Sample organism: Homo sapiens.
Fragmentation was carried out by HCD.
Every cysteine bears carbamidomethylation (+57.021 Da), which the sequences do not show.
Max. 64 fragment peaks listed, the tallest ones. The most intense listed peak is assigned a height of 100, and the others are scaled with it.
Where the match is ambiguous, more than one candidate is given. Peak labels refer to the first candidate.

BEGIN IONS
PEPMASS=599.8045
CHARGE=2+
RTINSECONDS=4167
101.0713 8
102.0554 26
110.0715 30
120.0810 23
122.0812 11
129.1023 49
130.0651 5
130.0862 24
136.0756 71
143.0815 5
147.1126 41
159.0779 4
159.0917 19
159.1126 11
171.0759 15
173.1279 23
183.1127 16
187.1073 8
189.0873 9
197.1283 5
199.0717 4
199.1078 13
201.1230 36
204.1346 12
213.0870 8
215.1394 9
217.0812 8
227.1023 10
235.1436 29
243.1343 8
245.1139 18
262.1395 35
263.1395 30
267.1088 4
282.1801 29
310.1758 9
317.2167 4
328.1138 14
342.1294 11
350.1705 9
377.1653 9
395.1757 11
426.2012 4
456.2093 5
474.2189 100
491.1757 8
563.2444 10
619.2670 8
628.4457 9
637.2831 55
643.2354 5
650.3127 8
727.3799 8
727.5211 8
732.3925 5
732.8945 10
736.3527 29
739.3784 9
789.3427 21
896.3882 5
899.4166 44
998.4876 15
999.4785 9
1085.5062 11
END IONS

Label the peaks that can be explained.
129.1023 y1-H2O, 130.0862 y1-NH3, 136.0756 imm. Y, 147.1126 y1, 159.1126 SV-CO internal, 173.1279 a2, 183.1127 b2-H2O, 187.1073 SV internal, 201.1230 b2, 213.0870 PD internal, 235.1436 VY-CO internal, 245.1139 y2-NH3, 262.1395 y2, 263.1395 VY internal, 282.1801 b3-H2O, 328.1138 PDD internal, 350.1705 SVY internal, 377.1653 y3, 426.2012 YVY internal, 456.2093 y4-H2O, 474.2189 y4, 491.1757 YPDD internal, 619.2670 y5-H2O, 637.2831 y5, 736.3527 y6, 899.4166 y7, 998.4876 y8, 1085.5062 y9

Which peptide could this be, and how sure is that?
LSVYVYPDDK - 99%